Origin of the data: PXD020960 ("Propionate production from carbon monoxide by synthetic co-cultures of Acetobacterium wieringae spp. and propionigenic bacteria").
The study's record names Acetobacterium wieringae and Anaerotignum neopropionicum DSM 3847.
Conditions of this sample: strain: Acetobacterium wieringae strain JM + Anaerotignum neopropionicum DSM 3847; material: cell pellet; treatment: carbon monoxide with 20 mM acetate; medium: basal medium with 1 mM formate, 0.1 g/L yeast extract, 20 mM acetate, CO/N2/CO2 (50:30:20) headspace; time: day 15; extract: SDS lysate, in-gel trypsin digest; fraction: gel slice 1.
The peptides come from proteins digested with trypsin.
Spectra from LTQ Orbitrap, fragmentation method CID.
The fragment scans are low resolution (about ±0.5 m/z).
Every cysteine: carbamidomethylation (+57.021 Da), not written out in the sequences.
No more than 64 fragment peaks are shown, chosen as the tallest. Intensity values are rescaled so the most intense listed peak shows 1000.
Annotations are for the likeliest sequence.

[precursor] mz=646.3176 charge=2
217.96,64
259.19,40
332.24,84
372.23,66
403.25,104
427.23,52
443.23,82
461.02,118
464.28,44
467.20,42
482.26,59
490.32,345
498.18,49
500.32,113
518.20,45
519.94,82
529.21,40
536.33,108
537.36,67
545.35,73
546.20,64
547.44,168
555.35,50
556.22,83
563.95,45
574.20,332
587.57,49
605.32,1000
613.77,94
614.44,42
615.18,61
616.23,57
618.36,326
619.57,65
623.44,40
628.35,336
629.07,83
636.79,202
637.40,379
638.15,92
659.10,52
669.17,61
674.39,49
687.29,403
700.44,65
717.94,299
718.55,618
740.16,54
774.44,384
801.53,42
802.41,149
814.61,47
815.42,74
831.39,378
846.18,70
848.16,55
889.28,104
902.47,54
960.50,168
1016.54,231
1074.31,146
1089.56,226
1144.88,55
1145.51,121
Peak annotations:
y_6 605.32
y_7 718.55
b_6 687.29
p-H2O(2+) 637.40
y_8 831.39
y_5 490.32
b_5 574.20
y_10 1089.56
y_9 960.50
b_7 802.41
b_11 1145.51
b_4 461.02
y_10-H2O(2+) 536.33
b_8 889.28
y_4 403.25
b_3 332.24
b_5-H2O 556.22
b_4-H2O 443.23
y_10(2+) 545.35
y_7-H2O 700.44
ID: MAEELIDSGQAK
ID confidence: very high
PTMs: none
Explained intensity: 54%
Cleavages seen: 8 of 11
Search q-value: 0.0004
Taxon: Acetobacterium wieringae
Neutral mass: 1290.621 Da